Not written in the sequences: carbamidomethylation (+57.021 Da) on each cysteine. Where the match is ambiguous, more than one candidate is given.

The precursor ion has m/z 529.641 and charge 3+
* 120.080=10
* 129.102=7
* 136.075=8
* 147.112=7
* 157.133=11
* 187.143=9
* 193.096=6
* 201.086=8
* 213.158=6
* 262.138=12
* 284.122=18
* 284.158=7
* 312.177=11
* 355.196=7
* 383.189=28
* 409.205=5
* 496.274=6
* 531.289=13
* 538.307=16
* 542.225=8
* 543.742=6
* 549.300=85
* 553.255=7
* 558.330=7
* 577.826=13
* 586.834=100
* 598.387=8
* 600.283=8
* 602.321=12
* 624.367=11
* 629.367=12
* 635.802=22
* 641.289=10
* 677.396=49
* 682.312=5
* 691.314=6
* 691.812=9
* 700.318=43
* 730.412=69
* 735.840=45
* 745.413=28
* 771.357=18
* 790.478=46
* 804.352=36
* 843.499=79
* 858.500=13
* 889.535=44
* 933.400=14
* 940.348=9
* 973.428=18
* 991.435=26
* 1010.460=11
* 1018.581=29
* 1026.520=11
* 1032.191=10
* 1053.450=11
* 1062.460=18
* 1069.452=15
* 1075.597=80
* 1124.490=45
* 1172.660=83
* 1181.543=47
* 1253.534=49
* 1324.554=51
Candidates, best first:
1. ITSLPGEVIKPGTFK (prob. 99%)
PTMs: none
Theoretical neutral mass: 1585.9079 Da
Share of listed intensity explained: 36%
Source protein: Uncharacterized protein (PPAR00522_LOCUS21770, A0A7S0VLS2)
Measured neutral mass: 1585.901 Da
Order taken from the database: I1-L4, E7-V8, P11-F14
Assignments:
| m/z | ion |
|---|---|
| 586.834 | y11^2+ |
| 549.300 | y5 |
| 1172.660 | y11 |
| 677.396 | y6 |
| 790.478 | y7 |
| 1018.581 | y9 |
| 383.189 | int(PGEV) |
| 284.122 | int(PGE) |
| 538.307 | y10^2+ |
| 577.826 | y11-H2O^2+ |
| 531.289 | y5-H2O |
| 624.367 | int(PGEVIK) |
| 120.080 | imm(F) |
| 187.143 | a2 |
| 129.102 | y1-H2O |
| 284.158 | b3-H2O |
| 147.112 | y1 |
| 355.196 | int(SLPG) |
| 496.274 | int(PGEVI) |

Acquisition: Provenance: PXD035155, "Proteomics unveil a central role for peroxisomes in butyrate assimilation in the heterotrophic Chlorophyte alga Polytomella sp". The sample analysed here came from Polytomella sp. SAG 198.80. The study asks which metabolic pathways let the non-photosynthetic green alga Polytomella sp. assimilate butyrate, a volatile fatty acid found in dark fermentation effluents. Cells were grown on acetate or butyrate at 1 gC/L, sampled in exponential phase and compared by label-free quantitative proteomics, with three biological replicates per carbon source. The protease used was trypsin. Mass spectrometer used: Q Exactive HF.